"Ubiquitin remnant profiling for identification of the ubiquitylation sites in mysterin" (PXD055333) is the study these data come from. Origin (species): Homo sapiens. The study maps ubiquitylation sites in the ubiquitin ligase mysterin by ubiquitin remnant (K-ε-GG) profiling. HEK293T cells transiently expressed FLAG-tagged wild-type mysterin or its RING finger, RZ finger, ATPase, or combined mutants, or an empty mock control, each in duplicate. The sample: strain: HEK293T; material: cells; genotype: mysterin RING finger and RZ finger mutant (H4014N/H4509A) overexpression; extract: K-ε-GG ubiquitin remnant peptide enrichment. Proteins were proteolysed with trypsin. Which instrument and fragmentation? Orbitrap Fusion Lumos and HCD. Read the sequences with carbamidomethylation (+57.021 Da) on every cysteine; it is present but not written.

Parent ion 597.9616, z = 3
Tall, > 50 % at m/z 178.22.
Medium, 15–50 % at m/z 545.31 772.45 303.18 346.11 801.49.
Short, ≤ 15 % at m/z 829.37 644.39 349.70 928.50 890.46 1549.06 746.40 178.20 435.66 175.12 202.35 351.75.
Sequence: ESM[Oxidation]LVEWEQVK[GG]QR
Match confidence: very likely, 90%
Lower-ranked matches: -
Chemical formula: C76H122N22O26S
Explained intensity: 30%
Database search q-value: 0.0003
Protein match: Nuclear pore complex protein Nup93 (NUP93, Q8N1F7)
Location: 131-143
Precursor neutral mass: 1790.863 Da
Order taken from the database: E1-E8
Peak labels: 175.12 [y1], 303.18 [y2], 346.11 [b3-H2O], 545.31 [y3], 644.39 [y4], 772.45 [y5]